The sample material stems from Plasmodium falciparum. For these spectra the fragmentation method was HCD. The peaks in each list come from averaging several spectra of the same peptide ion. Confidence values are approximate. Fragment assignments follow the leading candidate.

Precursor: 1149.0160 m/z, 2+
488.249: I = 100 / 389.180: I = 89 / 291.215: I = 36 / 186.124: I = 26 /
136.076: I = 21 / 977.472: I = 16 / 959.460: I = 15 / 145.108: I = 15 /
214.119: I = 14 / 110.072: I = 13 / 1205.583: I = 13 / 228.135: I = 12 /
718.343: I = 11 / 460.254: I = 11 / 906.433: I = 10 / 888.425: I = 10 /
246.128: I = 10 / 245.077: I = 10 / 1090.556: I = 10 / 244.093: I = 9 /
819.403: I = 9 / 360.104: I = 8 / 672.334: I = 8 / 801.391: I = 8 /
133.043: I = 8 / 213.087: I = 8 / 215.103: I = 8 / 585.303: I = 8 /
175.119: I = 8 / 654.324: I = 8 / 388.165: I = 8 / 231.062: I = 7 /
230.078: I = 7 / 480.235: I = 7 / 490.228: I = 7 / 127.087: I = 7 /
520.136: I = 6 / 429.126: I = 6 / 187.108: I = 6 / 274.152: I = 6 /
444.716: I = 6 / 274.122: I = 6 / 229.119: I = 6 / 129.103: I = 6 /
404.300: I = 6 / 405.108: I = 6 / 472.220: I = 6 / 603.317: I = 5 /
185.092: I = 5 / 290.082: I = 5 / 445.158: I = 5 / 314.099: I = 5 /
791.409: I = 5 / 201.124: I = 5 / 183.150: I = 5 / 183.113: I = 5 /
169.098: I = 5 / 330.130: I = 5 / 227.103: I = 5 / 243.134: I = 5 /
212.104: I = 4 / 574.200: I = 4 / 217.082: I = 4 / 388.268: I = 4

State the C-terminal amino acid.
The residue is glutamate (E).

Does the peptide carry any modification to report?
Yes. On the peptide: an iTRAQ 4-plex tag on the N-terminus and carbamidomethylation on C15.

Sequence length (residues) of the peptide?
Number of residues: 19.

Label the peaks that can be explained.
b1	274.152
b2	389.180
b3	488.249
b4	585.303
b5	672.334
b6	819.403
b7	906.433
b8	977.472
b9	1090.556
b10	1205.583
y2-H2O	229.119
b5-H2O	654.324
b6-H2O	801.391
b7-H2O	888.425
b8-H2O	959.460
a3	460.254
a6	791.409
internal PS	185.092
internal NV-CO	186.124
internal DV-CO	187.108
internal NV	214.119
internal DV	215.103
internal DE-CO	217.082
internal IN	228.135
internal DD	231.062
internal DE	245.077
internal C[Carbamidomethyl]I-CO	246.128
internal C[Carbamidomethyl]I	274.122
internal EC[Carbamidomethyl]	290.082
internal DVD	330.130
internal DDE	360.104
internal C[Carbamidomethyl]IN	388.165
internal DEC[Carbamidomethyl]	405.108
internal DVDD	445.158
internal PSFSA	490.228
internal DDEC[Carbamidomethyl]	520.136
internal PSFSAI	603.317
imm C(cam)	133.043
intact tag	145.108

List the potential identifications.
[iTRAQ4plex]-EDVPSFSAIDVDDEC[Carbamidomethyl]INVE
Posterior probability: 99%
Competing matches: n/a

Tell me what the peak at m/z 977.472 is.
m/z 977.472 = b8; the first 8 residues (EDVPSFSA), charge 1+.